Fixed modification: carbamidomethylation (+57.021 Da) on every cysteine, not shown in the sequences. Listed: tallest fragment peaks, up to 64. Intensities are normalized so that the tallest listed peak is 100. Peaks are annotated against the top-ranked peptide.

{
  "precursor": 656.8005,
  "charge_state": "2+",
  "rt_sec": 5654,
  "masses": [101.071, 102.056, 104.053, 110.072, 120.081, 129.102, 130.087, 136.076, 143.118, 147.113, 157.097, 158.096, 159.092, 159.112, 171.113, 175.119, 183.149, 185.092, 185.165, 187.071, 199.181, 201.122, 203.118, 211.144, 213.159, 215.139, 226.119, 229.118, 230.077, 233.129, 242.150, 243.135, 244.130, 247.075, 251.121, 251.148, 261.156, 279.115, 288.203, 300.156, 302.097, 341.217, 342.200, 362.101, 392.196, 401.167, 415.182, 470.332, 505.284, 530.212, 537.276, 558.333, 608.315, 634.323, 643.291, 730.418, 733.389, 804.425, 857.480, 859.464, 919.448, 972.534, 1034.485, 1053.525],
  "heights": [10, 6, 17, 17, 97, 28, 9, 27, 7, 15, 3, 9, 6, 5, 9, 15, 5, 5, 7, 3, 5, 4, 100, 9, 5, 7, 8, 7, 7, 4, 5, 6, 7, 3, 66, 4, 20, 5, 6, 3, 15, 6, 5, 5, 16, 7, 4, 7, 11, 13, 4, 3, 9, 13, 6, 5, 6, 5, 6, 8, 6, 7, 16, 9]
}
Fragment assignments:
y1	147.113
y2	261.156
y3	392.196
y4	505.284
y5	634.323
y6	733.389
y7	804.425
y8	919.448
y9	1034.485
b2	279.115
y1-H2O	129.102
y1-NH3	130.087
y2-NH3	244.130
a2	251.121
AV-CO internal	143.118
AV internal	171.113
DA internal	187.071
VE-CO internal	201.122
EL-CO internal	215.139
VE internal	229.118
EL internal	243.135
MD internal	247.075
AVE internal	300.156
DDA internal	302.097
VEL internal	342.200
MDD internal	362.101
DDAV internal	401.167
DAVE internal	415.182
imm E	102.056
imm M	104.053
imm F	120.081
Top candidate: FMDDAVELMNK
Est. probability: 0.99
Alternative assignments: -
Modified residues: none
Chemical formula: C56H89N13O19S2
Precursor error: +1.9 ppm
Bonds covered: 9 of 10
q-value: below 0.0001
Measured neutral mass: 1311.586 Da
Residues the ladder does not order: F1-M2

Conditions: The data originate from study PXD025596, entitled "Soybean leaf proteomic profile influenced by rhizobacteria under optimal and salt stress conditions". Organism(s): Glycine max. Sample details: material: leaf; setting: growth chamber, vermiculite; time: 28 days after planting. Digestion: trypsin. Spectrometer: Q Exactive HF.